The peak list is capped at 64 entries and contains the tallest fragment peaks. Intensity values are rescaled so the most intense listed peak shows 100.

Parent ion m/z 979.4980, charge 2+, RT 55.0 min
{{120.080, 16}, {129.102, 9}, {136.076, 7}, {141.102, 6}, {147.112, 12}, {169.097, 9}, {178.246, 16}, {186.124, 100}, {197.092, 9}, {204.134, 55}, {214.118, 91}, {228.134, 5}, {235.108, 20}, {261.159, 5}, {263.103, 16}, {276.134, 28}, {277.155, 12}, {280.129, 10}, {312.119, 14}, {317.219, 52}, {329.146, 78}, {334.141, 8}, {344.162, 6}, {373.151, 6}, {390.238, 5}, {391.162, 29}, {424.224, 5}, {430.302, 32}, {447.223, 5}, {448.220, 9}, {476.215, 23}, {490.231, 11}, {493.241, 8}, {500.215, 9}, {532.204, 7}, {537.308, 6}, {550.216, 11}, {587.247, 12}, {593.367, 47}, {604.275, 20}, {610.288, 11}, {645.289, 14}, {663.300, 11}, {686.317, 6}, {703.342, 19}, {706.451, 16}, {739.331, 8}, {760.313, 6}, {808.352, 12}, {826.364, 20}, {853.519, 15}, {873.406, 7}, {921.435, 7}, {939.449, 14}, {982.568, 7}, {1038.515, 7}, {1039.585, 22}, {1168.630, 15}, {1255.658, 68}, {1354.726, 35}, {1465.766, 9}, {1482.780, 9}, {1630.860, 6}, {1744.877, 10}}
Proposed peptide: NVDFQVSEGEFIYIIGK [99%]
Mods: none | Formula: C91H136N20O28 | Calculated monoisotopic mass: 1956.9833 Da | Precursor mass error: -0.9 ppm | Intensity explained: 82% | Precursor neutral mass: 1956.981 Da | Residues whose order the peaks leave open: N1-V2
Interpreted peaks: y1 (147.112) | y2 (204.134) | y3 (317.219) | y4 (430.302) | y5 (593.367) | y6 (706.451) | y7 (853.519) | y8 (982.568) | y9 (1039.585) | y10 (1168.630) | y11 (1255.658) | y12 (1354.726) | y13 (1482.780) | y15 (1744.877) | b2 (214.118) | b3 (329.146) | b4 (476.215) | b5 (604.275) | b6 (703.342) | y1-H2O (129.102) | y13-NH3 (1465.766) | b2-NH3 (197.092) | b3-NH3 (312.119) | b5-NH3 (587.247) | b6-NH3 (686.317) | a2 (186.124) | a4 (448.220) | int QV (228.134) | int DF-CO (235.108) | int FI (261.159) | int DF (263.103) | int FQ (276.134) | int IY (277.155) | int GEF (334.141) | int IYI (390.238) | int DFQ (391.162) | int FIY (424.224) | int GEFI (447.223) | int VDFQ (490.231) | int FIYI (537.308) | immonium F (120.080) | immonium Y (136.076)

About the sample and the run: Material from Prevotella intermedia ATCC 25611 = DSM 20706 was analysed. Sample conditions: strain: ATCC 25611. The protease here was trypsin. Instrument used: Orbitrap Fusion Lumos.